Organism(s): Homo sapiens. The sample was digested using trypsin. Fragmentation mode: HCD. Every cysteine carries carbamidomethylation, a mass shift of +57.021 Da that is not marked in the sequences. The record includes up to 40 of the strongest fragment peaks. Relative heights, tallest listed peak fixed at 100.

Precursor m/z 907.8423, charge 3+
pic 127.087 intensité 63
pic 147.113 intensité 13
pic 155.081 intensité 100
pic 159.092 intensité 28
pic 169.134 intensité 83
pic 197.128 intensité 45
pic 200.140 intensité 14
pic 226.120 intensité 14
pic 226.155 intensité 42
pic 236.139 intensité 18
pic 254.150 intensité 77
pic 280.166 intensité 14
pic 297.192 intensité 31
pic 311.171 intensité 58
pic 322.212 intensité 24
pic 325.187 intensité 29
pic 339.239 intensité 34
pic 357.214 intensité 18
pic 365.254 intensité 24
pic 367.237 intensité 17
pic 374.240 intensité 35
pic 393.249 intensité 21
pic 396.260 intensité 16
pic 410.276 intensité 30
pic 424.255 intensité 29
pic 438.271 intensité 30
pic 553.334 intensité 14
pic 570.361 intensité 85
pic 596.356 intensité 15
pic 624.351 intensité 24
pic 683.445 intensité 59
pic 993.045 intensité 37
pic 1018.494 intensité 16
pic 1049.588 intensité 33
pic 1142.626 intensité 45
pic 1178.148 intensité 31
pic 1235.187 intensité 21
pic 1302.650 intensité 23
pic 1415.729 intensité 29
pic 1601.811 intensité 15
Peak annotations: 155.081: b2, 570.361: y5, 169.134: int PV-CO, 254.150: b3, 127.087: a2, 683.445: y6, 311.171: int PVN, 1142.626: y20 2+, 197.128: int PV, 226.155: a3, 993.045: y18 2+, 374.240: y3, 339.239: a4, 1049.588: y19 2+, 1178.148: y21 2+, 438.271: b5, 410.276: a5, 424.255: int LPVN, 159.092: Imm-W, 624.351: b6, 357.214: y3-NH3, 236.139: b3-H2O, 367.237: b4, 596.356: a6, 553.334: y5-NH3, 147.113: y1
Rank 1: GPVLAWINAVSAFRALEQDLPVNIK
ID confidence: 90%
Elemental formula: C126H201N33O34
Theoretical neutral mass: 2720.5014 Da
Bond coverage: 10 of 24
Species: Homo sapiens